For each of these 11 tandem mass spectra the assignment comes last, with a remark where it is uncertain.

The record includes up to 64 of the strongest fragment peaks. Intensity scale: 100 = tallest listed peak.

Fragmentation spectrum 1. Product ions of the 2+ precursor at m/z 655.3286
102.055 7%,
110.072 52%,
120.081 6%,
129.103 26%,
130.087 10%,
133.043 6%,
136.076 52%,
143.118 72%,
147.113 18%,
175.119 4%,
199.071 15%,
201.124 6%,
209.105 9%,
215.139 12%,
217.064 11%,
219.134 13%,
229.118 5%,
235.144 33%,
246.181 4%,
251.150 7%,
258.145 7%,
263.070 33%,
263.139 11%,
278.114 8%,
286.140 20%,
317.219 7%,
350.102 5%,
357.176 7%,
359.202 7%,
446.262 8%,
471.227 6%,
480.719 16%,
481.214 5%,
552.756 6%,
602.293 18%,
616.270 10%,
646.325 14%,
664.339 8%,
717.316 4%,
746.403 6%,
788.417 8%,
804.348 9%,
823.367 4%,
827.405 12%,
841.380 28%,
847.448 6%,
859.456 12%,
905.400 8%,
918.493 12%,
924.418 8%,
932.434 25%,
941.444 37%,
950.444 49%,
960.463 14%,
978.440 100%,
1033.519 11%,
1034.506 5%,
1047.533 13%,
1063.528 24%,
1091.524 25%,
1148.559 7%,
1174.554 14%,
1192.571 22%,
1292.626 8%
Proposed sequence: EDSQRPGAHLTV
Reliability: 0.75
Marked peaks: b9 (978.440); H immonium (110.072); a9 (950.444); b8 (841.380); b10 (1091.524); a10 (1063.528); b11 (1192.571); b9-H2O²⁺ (480.719); b11-H2O (1174.554); prec-H2O²⁺ (646.325); y2 (219.134); b5 (616.270); a1 (102.055); y2-H2O (201.124); b9-NH3²⁺ (481.214); b8-H2O (823.367)

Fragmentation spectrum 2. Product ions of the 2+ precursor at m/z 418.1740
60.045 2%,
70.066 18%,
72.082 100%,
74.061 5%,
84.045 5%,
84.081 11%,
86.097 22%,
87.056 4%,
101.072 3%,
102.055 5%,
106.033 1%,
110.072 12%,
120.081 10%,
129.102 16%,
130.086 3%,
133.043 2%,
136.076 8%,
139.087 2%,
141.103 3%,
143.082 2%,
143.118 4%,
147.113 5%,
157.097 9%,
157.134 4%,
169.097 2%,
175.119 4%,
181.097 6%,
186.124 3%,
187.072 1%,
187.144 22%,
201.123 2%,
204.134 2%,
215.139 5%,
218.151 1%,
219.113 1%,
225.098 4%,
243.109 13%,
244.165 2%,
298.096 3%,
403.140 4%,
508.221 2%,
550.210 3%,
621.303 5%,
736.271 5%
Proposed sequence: VGEFC[Carbamidomethyl]HS
Reliability: 0.80
Marked peaks: V immonium (72.082); a2 (129.102); y2 (243.109); H immonium (110.072); F immonium (120.081); b2 (157.097); y6 (736.271); E immonium (102.055); E-H2O immonium (84.045); y2-H2O (225.098); y3 (403.140); internal C[Carbamidomethyl]H (298.096); y4 (550.210); b2-H2O (139.087); C(cam) immonium (133.043); S immonium (60.045); internal GE (187.072)

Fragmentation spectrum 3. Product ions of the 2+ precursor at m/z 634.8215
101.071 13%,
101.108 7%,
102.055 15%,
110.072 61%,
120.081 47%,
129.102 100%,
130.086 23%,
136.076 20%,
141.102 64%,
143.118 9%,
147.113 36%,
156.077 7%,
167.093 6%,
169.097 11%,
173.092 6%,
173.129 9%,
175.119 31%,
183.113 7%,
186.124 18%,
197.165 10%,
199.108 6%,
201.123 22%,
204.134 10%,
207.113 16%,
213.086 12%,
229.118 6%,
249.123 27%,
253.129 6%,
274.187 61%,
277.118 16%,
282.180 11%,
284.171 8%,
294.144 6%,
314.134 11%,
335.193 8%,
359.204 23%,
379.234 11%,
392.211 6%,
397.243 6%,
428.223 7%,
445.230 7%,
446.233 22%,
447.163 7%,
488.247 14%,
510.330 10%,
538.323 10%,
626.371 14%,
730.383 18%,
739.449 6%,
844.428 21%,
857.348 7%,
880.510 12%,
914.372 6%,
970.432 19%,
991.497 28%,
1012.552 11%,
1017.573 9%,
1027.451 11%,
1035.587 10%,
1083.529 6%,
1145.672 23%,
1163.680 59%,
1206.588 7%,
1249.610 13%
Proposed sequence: [Carbamidomethyl]-KLIDEYDSTK
Reliability: 0.30
Alternatives: K[Carbamidomethyl]LIDEYDSTK (0.10)
Too few site-determining ions to place the modification firmly.
Marked peaks, taking the likeliest candidate: y1-H2O (129.102); y1 (147.113); y1-NH3 (130.086); Y immonium (136.076); y8 (970.432); b1 (186.124); E immonium (102.055); b2-NH3 (282.180); y3 (335.193); K immonium (101.108); y7 (857.348); y9 (1083.529)

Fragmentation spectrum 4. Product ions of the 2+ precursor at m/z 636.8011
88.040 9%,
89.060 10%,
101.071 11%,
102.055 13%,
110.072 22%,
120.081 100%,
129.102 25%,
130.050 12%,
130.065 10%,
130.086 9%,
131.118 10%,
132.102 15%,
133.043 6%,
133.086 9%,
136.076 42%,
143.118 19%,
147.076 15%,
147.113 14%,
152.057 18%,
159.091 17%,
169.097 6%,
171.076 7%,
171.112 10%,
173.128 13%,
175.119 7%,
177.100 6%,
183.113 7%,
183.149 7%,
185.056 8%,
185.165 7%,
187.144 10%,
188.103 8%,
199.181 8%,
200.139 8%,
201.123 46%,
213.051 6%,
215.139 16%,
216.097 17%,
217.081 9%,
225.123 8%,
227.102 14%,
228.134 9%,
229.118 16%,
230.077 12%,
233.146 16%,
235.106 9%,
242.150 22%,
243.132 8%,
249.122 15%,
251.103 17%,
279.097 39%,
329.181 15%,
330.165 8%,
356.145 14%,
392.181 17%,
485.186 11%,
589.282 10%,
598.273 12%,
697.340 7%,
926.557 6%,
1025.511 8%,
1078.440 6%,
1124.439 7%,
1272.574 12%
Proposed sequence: DNPEEELVNTL
Reliability: 0.65
Marked peaks: y2 (233.146); y2-H2O (215.139); y1 (132.102); y3-H2O (329.181); E immonium (102.055); b2 (230.077); a1 (88.040); y9-H2O (1025.511); y3-NH3 (330.165); b2-NH3 (213.051)

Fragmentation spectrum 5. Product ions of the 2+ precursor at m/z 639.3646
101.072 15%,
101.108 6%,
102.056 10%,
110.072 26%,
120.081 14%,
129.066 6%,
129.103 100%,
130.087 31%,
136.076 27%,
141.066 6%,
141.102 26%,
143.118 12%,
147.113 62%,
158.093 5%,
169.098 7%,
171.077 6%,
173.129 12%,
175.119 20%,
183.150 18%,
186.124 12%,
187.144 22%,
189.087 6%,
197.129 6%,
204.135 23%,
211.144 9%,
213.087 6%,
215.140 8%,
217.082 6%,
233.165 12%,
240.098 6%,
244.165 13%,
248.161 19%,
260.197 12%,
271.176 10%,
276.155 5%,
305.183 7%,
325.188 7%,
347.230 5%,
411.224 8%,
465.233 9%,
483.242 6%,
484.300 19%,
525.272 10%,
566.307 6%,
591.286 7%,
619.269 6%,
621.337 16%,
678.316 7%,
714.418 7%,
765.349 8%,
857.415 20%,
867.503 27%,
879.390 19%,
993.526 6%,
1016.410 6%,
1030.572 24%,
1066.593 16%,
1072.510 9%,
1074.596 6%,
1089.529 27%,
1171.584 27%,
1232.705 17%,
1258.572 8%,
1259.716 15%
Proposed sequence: [Carbamidomethyl]-KVLRPSEYTK
Reliability: 0.70
Alternatives: K[Carbamidomethyl]VLRPSEYTK (0.15)
Too few site-determining ions to place the modification firmly.
Protein match: Synaptotagmin-like protein 4 (Sytl4, Q9R0Q1)
Marked peaks, taking the likeliest candidate: y1-H2O (129.103); y1 (147.113); y1-NH3 (130.087); b7 (867.503); Y immonium (136.076); b8 (1030.572); y2 (248.161); b1 (186.124); E immonium (102.056); y3 (411.224); K immonium (101.108); b9²⁺ (566.307); y8 (993.526); y9-H2O (1074.596)

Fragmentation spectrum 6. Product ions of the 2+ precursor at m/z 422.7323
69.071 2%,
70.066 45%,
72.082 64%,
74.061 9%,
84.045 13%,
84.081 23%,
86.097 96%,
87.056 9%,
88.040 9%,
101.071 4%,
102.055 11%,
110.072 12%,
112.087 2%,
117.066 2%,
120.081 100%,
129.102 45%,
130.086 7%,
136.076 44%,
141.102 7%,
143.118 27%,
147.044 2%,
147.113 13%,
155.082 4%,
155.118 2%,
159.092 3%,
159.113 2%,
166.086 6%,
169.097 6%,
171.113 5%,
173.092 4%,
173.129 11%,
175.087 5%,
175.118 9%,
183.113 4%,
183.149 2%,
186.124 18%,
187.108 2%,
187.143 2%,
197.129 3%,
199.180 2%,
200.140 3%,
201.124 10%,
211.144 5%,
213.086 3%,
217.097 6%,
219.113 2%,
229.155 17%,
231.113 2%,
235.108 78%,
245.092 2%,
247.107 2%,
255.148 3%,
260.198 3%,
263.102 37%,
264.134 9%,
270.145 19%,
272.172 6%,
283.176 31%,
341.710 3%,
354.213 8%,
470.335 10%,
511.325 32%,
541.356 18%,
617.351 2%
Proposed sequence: unidentified

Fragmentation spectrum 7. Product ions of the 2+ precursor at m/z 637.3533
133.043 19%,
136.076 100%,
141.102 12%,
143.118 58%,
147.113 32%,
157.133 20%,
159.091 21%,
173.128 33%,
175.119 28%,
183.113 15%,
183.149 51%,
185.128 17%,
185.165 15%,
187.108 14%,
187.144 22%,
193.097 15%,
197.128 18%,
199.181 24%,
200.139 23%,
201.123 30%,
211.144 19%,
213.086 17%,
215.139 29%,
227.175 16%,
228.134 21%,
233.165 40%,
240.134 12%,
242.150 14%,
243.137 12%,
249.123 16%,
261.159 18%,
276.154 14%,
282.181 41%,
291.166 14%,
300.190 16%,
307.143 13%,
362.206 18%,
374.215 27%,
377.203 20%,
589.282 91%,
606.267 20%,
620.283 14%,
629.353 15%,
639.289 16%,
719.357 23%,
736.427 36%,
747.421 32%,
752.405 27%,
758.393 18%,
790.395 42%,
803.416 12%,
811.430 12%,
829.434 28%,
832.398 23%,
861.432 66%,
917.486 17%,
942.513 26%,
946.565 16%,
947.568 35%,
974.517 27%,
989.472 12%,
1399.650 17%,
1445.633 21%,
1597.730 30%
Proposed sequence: no peptide assigned

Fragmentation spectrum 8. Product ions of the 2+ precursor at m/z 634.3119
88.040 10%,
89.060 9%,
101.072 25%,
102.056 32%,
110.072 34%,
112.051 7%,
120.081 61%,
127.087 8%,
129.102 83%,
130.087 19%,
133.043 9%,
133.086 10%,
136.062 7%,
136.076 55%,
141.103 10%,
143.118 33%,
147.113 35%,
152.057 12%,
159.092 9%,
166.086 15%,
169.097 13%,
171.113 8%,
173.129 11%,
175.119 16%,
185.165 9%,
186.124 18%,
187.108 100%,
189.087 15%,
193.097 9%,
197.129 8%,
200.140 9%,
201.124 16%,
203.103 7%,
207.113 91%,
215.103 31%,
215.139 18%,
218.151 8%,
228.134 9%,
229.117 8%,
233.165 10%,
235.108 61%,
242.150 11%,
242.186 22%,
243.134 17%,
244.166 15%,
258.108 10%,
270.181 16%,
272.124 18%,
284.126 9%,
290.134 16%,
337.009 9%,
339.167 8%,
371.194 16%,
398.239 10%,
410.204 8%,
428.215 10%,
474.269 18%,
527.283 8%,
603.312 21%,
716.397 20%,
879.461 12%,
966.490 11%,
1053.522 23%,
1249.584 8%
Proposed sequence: DVSSYLEGQAAK
Reliability: 0.99
Precursor mass error: +0.0 ppm | Protein match: Pro-glucagon (Gcg, P55095)
Marked peaks: a2 (187.108); y1-H2O (129.102); Y immonium (136.076); y1 (147.113); E immonium (102.056); b2 (215.103); Q immonium (101.072); y10 (1053.522); y6 (603.312); y7 (716.397); y1-NH3 (130.087); y5 (474.269); y2-NH3 (201.124); y8 (879.461); y9 (966.490); internal LEGQ (428.215); a1 (88.040); b3-H2O (284.126); y2-H2O (200.140); y2 (218.151)

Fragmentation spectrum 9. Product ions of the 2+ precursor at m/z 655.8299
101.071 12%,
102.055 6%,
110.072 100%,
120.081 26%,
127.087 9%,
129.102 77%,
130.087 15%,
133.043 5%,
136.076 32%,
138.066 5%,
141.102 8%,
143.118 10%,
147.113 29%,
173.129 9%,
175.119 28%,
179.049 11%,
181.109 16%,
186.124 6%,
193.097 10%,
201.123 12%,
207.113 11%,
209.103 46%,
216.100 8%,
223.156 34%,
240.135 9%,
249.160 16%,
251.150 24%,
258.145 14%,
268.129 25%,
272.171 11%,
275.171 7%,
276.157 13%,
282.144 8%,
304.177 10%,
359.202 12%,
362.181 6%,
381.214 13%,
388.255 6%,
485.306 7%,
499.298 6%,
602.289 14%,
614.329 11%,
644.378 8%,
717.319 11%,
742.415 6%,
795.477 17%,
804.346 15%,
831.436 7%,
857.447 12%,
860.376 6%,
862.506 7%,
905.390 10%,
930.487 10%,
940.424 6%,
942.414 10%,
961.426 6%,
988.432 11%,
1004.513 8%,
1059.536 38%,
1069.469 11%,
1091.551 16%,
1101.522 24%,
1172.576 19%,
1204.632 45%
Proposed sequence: KIEASQ[Deamidated]TEFEK
Reliability: 0.60
Marked peaks: y1-H2O (129.102); y1 (147.113); F immonium (120.081); y1-NH3 (130.087); y2-H2O (258.145); y2 (276.157); y9 (1069.469); E immonium (102.055); y8 (940.424)

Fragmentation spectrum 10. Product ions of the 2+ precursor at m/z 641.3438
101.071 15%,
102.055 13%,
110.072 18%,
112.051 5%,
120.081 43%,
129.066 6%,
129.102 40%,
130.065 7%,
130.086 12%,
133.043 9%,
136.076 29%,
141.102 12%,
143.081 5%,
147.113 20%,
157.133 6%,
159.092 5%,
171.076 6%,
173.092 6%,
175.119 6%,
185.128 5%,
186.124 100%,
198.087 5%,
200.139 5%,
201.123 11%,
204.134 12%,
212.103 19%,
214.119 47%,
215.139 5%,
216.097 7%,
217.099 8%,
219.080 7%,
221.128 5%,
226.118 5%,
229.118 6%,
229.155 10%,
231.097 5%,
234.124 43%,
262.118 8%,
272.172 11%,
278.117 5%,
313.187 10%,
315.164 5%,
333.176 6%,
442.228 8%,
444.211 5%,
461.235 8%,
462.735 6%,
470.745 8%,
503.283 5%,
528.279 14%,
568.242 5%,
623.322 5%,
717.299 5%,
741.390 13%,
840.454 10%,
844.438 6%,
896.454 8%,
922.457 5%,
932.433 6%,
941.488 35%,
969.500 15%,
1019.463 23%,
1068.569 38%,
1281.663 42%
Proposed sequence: [Carbamidomethyl]-GVVEVTHDLQK
Reliability: 0.50
Marked peaks: a2 (186.124); b2 (214.119); y1-H2O (129.102); y9 (1068.569); y1 (147.113); H immonium (110.072); Q immonium (101.071); y8 (969.500); E immonium (102.055); y6 (741.390); y1-NH3 (130.086); y7 (840.454); b3 (313.187); b4 (442.228); y4 (503.283)

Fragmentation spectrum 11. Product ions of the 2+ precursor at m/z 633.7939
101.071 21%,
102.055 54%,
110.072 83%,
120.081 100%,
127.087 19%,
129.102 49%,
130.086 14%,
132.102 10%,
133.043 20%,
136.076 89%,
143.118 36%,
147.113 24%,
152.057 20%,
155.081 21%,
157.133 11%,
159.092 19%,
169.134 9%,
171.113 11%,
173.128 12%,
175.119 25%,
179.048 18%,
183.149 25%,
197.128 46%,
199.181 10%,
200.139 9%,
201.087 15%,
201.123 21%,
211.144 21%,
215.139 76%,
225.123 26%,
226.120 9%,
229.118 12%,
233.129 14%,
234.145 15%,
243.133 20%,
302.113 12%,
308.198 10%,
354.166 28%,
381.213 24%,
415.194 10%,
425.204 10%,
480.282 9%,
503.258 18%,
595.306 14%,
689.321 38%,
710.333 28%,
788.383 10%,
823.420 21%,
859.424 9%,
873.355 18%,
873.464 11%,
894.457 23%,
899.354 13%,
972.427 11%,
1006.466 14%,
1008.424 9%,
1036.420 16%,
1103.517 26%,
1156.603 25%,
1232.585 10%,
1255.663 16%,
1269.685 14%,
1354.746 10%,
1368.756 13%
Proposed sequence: YPGSTFMDHVL
Reliability: 0.60
Marked peaks: F immonium (120.081); Y immonium (136.076); H immonium (110.072); y10 (1103.517); b9 (1036.420); y9 (1006.466); a2 (233.129); b8 (899.354); y1 (132.102); a9 (1008.424)

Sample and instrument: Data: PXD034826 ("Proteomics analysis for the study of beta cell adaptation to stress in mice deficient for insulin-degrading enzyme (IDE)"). Biological source: Mus musculus. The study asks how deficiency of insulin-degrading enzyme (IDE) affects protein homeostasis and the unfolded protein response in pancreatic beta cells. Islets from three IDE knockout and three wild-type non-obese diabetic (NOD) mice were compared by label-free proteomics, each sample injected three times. Digestion of the proteins employed trypsin. For these measurements the instrument was timsTOF. Peaks come from MaxQuant's processed lists, in which most multiply charged fragments are given as 1+.